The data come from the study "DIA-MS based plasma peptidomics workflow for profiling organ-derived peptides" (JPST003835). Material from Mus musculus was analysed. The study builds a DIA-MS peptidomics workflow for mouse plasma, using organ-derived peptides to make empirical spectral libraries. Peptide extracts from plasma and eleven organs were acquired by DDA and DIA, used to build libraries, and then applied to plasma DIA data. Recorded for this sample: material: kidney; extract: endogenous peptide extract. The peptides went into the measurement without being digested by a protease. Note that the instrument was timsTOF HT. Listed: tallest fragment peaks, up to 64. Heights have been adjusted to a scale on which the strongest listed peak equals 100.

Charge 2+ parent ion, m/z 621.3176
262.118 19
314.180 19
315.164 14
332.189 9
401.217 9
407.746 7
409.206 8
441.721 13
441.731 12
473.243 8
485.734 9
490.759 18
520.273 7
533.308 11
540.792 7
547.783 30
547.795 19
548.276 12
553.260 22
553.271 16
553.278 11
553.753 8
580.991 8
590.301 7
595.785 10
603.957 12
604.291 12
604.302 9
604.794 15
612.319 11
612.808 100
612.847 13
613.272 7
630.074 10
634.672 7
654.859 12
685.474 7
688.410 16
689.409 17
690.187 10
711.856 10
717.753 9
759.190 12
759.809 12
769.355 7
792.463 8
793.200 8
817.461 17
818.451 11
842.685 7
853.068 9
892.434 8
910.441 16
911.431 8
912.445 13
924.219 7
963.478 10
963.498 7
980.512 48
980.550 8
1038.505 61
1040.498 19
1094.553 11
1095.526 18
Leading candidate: FNYERSLQGK - near certain, 99%
PTMs: none
Error: +0.5 ppm
Intensity explained: 46%
Bond coverage: 7 of 9
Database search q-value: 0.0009
From protein: Apoptosis inhibitor 5 (Api5, O35841)
Protein's organism: Mus musculus
Neutral mass: 1240.621 Da
Stretches of unproven order: R5-L7
Fragment matches:
262.118 19 b2
314.180 19 y3-H2O
315.164 14 y3-NH3
332.189 9 y3
401.217 9 ?
407.746 7 ?
409.206 8 ?
441.721 13 ?
441.731 12 ?
473.243 8 ?
485.734 9 ?
490.759 18 y8^2
520.273 7 ?
533.308 11 ?
540.792 7 ?
547.783 30 y9^2
547.795 19 ?
548.276 12 ?
553.260 22 ?
553.271 16 ?
553.278 11 ?
553.753 8 ?
580.991 8 ?
590.301 7 ?
595.785 10 ?
603.957 12 ?
604.291 12 ?
604.302 9 ?
604.794 15 ?
612.319 11 p-H2O^2
612.808 100 p-NH3^2
612.847 13 ?
613.272 7 ?
630.074 10 ?
634.672 7 ?
654.859 12 ?
685.474 7 ?
688.410 16 y6
689.409 17 ?
690.187 10 ?
711.856 10 ?
717.753 9 ?
759.190 12 ?
759.809 12 ?
769.355 7 ?
792.463 8 ?
793.200 8 ?
817.461 17 y7
818.451 11 ?
842.685 7 ?
853.068 9 ?
892.434 8 b7-H2O
910.441 16 b7
911.431 8 ?
912.445 13 ?
924.219 7 ?
963.478 10 ?
963.498 7 y8-NH3
980.512 48 y8
980.550 8 ?
1038.505 61 b8
1040.498 19 ?
1094.553 11 y9
1095.526 18 b9